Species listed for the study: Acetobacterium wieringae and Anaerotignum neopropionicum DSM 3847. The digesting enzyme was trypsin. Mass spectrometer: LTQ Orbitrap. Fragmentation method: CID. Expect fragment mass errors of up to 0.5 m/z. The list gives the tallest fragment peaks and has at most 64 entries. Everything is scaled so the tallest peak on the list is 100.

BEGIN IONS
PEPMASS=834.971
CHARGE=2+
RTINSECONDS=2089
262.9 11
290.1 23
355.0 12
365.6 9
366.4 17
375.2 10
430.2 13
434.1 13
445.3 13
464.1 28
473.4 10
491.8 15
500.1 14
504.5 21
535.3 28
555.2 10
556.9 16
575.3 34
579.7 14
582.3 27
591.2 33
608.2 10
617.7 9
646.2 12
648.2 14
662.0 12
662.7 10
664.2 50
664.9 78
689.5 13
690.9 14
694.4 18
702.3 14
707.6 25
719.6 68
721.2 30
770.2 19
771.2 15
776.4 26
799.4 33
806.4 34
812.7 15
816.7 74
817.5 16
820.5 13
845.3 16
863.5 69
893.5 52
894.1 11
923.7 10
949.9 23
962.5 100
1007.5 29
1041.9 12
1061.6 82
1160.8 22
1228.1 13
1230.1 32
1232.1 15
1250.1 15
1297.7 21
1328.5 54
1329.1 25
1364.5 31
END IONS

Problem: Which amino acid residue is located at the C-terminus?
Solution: The residue is lysine (K).

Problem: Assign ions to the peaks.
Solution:
mz,ion
719.6,y7
776.4,y8
863.5,y9
962.5,y10
1061.6,y11
1160.8,y12
1328.5,y14
664.9,y14++
721.2,y15++
608.2,b6
707.6,b7
806.4,b8
893.5,b9
1007.5,b11
702.3,y7-NH3
845.3,y9-H2O
591.2,b6-NH3
689.5,b7-H2O

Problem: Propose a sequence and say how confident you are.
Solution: LNIPAVVVSGGPM[Oxidation]LTGK (confidence 0.99)